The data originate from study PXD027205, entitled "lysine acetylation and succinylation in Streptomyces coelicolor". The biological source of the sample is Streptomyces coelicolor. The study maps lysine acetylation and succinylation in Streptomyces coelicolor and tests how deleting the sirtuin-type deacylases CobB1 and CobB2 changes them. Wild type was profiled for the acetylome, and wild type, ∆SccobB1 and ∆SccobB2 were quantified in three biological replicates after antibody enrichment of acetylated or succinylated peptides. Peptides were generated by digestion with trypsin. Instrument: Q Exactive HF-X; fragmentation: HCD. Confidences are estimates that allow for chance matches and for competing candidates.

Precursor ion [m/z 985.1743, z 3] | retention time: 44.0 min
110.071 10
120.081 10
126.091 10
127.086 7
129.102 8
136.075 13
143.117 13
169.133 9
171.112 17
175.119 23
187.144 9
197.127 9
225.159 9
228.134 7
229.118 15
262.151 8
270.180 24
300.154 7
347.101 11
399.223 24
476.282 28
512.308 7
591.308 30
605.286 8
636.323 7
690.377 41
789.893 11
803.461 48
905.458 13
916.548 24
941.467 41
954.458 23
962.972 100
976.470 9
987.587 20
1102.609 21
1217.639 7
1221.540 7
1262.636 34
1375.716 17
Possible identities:
1) GLVEIGEGAHGSK(carb)SNVLC(cam)DALLVDTISR (85%)
Mods: carbamylation on K13 and carbamidomethylation on C18; Monoisotopic mass: 2952.4975 Da; Mass error: +1.2 ppm; Cleavages seen: 15 of 27; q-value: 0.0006
Assigned peaks:
803.46	y7
690.38	y6
1262.64	y11
591.31	y5
476.28	y4
916.55	y8
270.18	b3
399.22	b4
175.12	y1
1102.61	y10
987.59	y9
171.11	b2
1375.72	y12
229.12	VE internal
143.12	a2
347.10	C(cam)DA internal
789.89	b16^2+
110.07	imm(H)
262.15	y2
300.15	EIG internal
512.31	b5